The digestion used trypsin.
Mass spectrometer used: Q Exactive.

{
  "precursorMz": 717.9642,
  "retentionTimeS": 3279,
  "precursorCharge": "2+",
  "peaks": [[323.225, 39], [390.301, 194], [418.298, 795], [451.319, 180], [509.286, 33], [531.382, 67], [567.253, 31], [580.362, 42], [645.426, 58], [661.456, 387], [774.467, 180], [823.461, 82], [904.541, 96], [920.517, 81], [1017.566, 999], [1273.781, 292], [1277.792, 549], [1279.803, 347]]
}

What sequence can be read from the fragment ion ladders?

For precursor m/z 717.9642 and charge 2+: neutral mass 1433.914 Da.

y ions: C-terminus first, starting mass water plus a proton (19.018):
y1 451.319: +432.301 = K(+304.21)
y3 661.456: +210.137 = a mass that would fit L/I + P
y5 904.541: +243.085 = a mass that would fit D + Q, or E + N, or G + W
Delta (MH+ - last y): 530.38 = possibly L/I + L/I, after taking off the terminal +304.21

Take a proton (1.007) as the start and read the b series from the N-terminus:
b1 418.298: +417.291 = L/I with the terminal +304.21
b2 531.382: +113.084 = L/I
b3 645.426: +114.044 = N
b4 774.467: +129.041 = E
End of the b ladder to MH+ - H2O: 642.44 = an unread stretch

That gives [TMTpro]-LLNE[210.137]K[TMTpro]; these steps do not settle the rest. I and L are not distinguished.

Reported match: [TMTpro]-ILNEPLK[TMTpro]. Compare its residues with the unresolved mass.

210.137: PL, 210.137 by calculation
The whole peptide comes to 1433.910 Da, against 1433.914 measured.

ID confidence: very high
Fragment ions: b1 (418.30), y3 (661.46), a1 (390.30), y1 (451.32), b4 (774.47), y5 (904.54), b2 (531.38), b3 (645.43)